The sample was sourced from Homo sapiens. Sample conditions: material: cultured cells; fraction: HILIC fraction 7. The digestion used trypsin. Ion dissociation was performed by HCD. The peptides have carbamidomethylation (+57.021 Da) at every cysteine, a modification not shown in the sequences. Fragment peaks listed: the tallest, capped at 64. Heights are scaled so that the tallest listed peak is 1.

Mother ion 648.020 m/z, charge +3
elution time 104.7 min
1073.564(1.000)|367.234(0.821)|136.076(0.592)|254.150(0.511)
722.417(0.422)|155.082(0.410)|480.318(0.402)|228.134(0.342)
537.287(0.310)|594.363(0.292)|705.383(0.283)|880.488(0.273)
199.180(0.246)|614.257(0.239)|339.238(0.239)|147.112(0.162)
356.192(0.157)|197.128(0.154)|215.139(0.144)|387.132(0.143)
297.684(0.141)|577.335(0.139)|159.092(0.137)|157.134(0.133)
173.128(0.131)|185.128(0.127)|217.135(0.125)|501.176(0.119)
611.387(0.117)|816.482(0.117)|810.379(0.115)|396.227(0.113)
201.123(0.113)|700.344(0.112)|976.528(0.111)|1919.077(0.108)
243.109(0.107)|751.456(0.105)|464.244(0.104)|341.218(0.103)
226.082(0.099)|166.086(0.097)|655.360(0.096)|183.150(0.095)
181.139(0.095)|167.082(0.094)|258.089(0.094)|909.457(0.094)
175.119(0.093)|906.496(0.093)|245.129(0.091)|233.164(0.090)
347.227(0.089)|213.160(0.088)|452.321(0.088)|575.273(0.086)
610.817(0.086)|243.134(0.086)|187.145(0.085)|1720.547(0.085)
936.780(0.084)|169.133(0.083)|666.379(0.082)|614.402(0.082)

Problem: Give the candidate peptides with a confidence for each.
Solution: PGVLLNQFPCENLLTVK
Probability correct: 99%

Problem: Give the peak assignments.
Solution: y1 = 147.11 | b2 = 155.08 | internal TV-CO = 173.13 | internal LT-CO = 187.15 | internal LT-H2O = 197.13 | internal TV = 201.12 | internal VL = 213.16 | internal LT = 215.14 | internal FP-CO = 217.14 | internal LN = 228.13 | internal NQ = 243.11 | internal FP = 245.13 | b3 = 254.15 | internal PC = 258.09 | a4 = 339.24 | internal LLN = 341.22 | y3 = 347.23 | internal LNQ = 356.19 | b4 = 367.23 | internal PCE = 387.13 | a5 = 452.32 | b5 = 480.32 | internal PCEN = 501.18 | y9²⁺ = 537.29 | b6-NH3 = 577.34 | b6 = 594.36 | y10²⁺ = 610.82 | internal PCENL = 614.26 | b7 = 722.42 | y7 = 816.48 | y9 = 1073.56

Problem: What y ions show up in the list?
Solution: y1, y3, y7, y9 and y10.

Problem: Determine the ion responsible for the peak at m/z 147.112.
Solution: m/z 147.112 is assigned as y1, that is, the last residue (K), charge 1+.